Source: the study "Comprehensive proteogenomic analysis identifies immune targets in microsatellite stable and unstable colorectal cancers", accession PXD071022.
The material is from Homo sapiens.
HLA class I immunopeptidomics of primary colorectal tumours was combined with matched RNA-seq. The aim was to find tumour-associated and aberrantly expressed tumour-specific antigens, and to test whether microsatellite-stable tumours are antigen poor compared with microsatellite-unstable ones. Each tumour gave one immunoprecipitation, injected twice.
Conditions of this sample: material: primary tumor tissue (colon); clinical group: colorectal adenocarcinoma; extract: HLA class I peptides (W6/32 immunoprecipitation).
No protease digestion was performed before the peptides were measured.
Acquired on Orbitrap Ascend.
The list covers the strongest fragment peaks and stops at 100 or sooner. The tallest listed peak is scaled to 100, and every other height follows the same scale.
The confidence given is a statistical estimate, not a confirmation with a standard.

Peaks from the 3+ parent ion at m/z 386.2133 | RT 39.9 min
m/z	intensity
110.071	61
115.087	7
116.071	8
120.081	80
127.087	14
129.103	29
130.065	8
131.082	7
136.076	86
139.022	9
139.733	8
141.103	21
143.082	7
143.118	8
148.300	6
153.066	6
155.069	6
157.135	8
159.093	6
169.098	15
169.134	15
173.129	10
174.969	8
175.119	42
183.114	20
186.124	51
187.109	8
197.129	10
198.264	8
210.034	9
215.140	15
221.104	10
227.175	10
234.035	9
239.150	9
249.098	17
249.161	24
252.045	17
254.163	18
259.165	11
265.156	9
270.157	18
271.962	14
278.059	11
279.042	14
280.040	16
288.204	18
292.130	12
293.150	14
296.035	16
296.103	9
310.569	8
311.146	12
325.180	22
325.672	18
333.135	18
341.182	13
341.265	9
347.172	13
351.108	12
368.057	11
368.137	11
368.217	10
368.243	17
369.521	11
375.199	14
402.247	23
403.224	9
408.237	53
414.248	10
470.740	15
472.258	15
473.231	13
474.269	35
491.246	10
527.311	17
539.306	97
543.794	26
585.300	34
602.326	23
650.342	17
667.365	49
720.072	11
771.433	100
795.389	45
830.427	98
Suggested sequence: NVLYQHNLR - high, 99%
Modified residues: none
Molecular formula: C51H81N17O14
Calculated mass: 1155.6149 Da
Matched intensity: 33%
Backbone bonds with an ion: 7 of 8
Protein: Signal transducer and activator of transcription 3 (STAT3, P40763)
Protein's organism: Homo sapiens
Order not shown by the fragments: N1-V2
Fragment ions:
immonium H 110.071
immonium Y 136.076
y1 175.119
a2 186.124
y4(2+) 270.157
y2 288.204
y5-NH3(2+) 325.672
y3 402.247
y7(2+) 472.258
y4 539.306
y5-NH3 650.342
y5 667.365
y6 830.427